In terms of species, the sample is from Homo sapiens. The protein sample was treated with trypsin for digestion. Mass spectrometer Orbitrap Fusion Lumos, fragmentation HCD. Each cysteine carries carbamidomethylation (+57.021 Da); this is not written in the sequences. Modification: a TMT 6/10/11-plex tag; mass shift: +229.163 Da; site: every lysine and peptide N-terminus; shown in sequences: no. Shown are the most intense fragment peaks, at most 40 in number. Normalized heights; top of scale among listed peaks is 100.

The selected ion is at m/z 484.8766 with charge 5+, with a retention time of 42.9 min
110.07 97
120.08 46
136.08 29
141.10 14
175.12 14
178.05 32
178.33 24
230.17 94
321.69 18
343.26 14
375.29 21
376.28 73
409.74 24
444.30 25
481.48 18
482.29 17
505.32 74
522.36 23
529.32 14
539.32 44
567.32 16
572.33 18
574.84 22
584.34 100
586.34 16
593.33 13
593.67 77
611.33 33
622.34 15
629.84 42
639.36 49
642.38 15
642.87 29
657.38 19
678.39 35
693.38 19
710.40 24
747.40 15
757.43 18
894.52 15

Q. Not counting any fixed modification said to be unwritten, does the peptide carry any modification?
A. No reportable modification.

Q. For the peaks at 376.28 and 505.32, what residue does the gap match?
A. Gap of 129.04 observed, consistent with residue mass 129.04 for glutamate (E).

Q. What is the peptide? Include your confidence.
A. LTLSMRPDDKYHEK
How sure: 99%

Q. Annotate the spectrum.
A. 110.07 Imm-H, 230.17 intact tag, 593.67 b11+++, 505.32 y2, 376.28 y1, 539.32 b10+++, 629.84 b9++, 136.08 Imm-Y, 444.30 b2, 693.38 y13+++, 481.48 p-NH3^5, 321.69 y3++, 572.33 b8++, 642.38 y3, 343.26 b1

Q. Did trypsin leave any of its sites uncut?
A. missed=1; after K10.